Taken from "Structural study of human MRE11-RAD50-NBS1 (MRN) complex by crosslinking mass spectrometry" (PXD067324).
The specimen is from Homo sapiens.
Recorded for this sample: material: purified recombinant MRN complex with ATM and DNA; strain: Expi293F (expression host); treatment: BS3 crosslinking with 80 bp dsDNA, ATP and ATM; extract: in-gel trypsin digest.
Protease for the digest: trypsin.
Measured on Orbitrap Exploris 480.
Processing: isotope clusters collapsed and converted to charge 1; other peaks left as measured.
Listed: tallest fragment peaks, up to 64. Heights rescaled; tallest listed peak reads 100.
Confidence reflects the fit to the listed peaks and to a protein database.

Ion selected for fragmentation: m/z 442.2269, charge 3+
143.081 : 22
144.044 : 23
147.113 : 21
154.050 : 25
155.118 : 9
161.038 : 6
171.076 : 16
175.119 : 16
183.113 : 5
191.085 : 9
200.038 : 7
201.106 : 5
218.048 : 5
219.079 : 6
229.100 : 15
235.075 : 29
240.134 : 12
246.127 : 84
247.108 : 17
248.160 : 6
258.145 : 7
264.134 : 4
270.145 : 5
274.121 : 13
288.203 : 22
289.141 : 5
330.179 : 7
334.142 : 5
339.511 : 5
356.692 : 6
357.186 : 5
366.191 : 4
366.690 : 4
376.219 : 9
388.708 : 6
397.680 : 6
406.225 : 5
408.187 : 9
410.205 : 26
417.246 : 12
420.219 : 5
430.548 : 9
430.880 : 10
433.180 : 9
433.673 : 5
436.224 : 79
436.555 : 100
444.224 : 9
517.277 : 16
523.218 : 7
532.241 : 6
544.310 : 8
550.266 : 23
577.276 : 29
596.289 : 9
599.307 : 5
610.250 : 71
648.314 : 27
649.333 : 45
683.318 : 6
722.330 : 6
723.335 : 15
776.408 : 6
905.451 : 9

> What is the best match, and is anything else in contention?
QYKEKAC[Carbamidomethyl]EIR (confidence 99%)

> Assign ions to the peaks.
175.119 = y1, 264.134 = a2, 274.121 = b2-H2O, 288.203 = y2, 289.141 = y4^2, 330.179 = b5-H2O^2, 366.191 = b6-NH3^2, 388.708 = y6^2, 417.246 = y3, 436.224 = prec-H2O^3, 436.555 = prec-NH3^3, 444.224 = y7-H2O^2, 517.277 = y8^2, 532.241 = b4-NH3, 577.276 = y4, 648.314 = y5, 776.408 = y6, 905.451 = y7